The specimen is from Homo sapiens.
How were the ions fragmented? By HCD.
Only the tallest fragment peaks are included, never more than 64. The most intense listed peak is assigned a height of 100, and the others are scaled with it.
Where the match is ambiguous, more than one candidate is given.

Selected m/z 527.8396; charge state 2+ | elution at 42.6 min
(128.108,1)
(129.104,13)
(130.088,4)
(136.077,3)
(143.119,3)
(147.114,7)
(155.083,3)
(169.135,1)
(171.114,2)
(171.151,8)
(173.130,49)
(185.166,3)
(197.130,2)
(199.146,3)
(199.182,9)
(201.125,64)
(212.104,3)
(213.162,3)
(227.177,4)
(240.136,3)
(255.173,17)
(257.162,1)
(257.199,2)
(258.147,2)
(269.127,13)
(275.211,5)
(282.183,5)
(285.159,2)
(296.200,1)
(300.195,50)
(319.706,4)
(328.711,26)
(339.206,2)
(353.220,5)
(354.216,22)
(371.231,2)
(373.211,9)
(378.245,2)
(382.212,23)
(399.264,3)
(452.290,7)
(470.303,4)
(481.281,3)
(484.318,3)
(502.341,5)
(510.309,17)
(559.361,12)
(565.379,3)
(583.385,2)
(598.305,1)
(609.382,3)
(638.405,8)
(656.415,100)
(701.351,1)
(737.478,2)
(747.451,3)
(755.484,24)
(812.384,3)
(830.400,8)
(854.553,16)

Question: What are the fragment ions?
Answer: y7 at 656.415 | b2 at 201.125 | b3 at 300.195 | a2 at 173.130 | y7++ at 328.711 | y8 at 755.484 | int PGGGI at 382.212 | int PGGGIK at 510.309 | y9 at 854.553 | y1-H2O at 129.104 | int PGGG at 269.127 | y6 at 559.361 | int VV-CO at 171.151 | y1 at 147.114 | y2 at 275.211 | int VVPG at 353.220 | y5 at 502.341 | b3-H2O at 282.183 | y1-NH3 at 130.088 | y10++ at 484.318 | int PG at 155.083 | int VV at 199.146 | int PGG at 212.104 | int LV-CO at 185.166 | int LV at 213.162 | int GI-CO at 143.119 | b4 at 399.264 | int VP at 197.130 | y2-H2O at 257.199 | int GGGI at 285.159 | y8++ at 378.245 | int GI at 171.114 | int VVP at 296.200 | int VP-CO at 169.135

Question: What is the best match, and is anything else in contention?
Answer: SLVVPGGGIKK
Certainty: 99%
Alternative assignments: none

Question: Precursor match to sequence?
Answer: m/z (calc) = 527.8346; error = +9.5 ppm.